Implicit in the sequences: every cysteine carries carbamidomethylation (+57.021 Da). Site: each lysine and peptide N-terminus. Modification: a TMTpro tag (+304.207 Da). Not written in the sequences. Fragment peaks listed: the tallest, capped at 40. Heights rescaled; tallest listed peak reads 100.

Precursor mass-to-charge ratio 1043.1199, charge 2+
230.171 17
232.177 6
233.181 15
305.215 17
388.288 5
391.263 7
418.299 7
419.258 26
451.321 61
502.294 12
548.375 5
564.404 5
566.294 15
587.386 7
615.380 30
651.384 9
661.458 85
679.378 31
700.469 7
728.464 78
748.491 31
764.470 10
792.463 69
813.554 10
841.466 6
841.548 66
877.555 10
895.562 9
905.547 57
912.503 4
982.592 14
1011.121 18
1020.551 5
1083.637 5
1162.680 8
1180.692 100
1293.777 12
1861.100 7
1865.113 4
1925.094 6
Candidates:
1) NM(ox)LLIPTSFSPLK (prob. 0.99)
Modified residues: oxidation on M2; Theoretical neutral mass: 2084.2201 Da; Share of listed intensity explained: 88%; Cleavages seen: 12 of 12; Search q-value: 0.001; Neutral mass: 2084.225 Da; Peptide ends: one end was not made by the enzyme; Order not fixed by the main ion series: none
Peak labels: [(305.215, "whole tag"), (391.263, "a1"), (419.258, "b1"), (451.321, "y1"), (502.294, "b2-CH4SO"), (564.404, "y2"), (566.294, "b2"), (615.380, "b3-CH4SO"), (651.384, "a3"), (661.458, "y3"), (679.378, "b3"), (728.464, "b4-CH4SO"), (748.491, "y4"), (764.470, "a4"), (792.463, "b4"), (841.548, "b5-CH4SO"), (877.555, "y5-H2O"), (895.562, "y5"), (905.547, "b5"), (982.592, "y6"), (1011.121, "p-CH4SO(2+)"), (1083.637, "y7"), (1162.680, "y8-H2O"), (1180.692, "y8"), (1293.777, "y9")]

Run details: Organism of origin: Homo sapiens. Experimental condition: material: cells; health: childhood B cell precursor acute lymphoblastic leukemia; extract: soluble protein after heat treatment; fraction: 56. Enzymatic digestion was performed using trypsin. The instrument was Q Exactive HF, and the fragmentation method was HCD.